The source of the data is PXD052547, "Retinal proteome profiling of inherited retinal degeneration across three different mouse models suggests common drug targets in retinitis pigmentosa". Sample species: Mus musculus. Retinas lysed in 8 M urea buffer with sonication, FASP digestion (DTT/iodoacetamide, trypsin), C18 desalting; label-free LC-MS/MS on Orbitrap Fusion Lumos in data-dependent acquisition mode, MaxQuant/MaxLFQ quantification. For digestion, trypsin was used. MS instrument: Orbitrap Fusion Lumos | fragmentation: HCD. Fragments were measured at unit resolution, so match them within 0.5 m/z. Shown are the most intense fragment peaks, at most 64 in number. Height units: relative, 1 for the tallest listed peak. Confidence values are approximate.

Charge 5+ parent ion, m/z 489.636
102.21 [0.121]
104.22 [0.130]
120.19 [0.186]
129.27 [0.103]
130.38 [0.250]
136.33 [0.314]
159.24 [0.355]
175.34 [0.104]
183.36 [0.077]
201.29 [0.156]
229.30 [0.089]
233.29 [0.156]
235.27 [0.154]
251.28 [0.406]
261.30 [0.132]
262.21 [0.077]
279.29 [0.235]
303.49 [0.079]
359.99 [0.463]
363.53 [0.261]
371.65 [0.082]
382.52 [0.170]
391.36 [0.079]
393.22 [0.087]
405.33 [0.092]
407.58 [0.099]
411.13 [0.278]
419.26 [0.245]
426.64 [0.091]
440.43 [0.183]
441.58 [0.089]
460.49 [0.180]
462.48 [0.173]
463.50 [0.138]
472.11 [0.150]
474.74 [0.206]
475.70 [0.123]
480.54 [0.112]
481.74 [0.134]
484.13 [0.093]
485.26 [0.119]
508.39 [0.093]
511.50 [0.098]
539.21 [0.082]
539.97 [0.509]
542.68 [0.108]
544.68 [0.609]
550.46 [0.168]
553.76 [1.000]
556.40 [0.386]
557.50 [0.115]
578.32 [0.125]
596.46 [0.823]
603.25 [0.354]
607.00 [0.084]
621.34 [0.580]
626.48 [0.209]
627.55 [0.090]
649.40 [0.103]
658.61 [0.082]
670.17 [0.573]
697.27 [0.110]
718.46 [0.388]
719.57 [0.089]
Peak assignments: 440.43 (y3), 626.48 (y4), 603.25 (y10(2+)), 556.40 (b9(2+)), 670.17 (b11(2+)), 159.24 (immonium W), 627.55 (y4+i)
Best hit: YPGDHELLWEVEGVGHWHQR [99%]
Mods: none | Backbone bonds with an ion: 5 of 19 | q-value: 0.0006 | Protein: Soluble lamin-associated protein of 75 kDa (Fam169a, Q5XG69) | Residues: 232-251 | Taxon: Mus musculus